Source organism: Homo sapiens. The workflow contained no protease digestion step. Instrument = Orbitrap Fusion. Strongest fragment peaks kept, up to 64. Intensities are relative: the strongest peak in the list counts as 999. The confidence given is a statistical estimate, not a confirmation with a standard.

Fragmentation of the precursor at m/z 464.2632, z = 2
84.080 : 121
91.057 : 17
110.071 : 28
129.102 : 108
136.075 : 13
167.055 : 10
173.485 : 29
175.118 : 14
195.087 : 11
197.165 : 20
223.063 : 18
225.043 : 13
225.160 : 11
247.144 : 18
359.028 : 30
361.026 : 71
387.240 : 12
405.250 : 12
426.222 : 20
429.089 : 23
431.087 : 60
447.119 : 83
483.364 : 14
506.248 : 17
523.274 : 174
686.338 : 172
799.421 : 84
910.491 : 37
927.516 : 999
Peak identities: {"y1": 175.12, "y4": 426.22, "y5": 523.27, "y6": 686.34, "y7": 799.42, "b3": 405.25, "y5-NH3": 506.25, "b2-NH3": 225.16, "b3-H2O": 387.24, "precursor": 927.52, "imm. K-NH3": 84.08, "imm. H": 110.07, "imm. Y": 136.08}
Call: KIYPGHGR (very strong, 99%)
Calculated mass: 926.5086 Da; Precursor error: +3.5 ppm; Backbone bonds with an ion: 5 of 7; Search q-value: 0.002; Protein match: Large ribosomal subunit protein eL24 (RPL24, P83731); Position in protein: 12-19; Measured neutral mass: 926.512 Da; Order taken from the database: G5-G7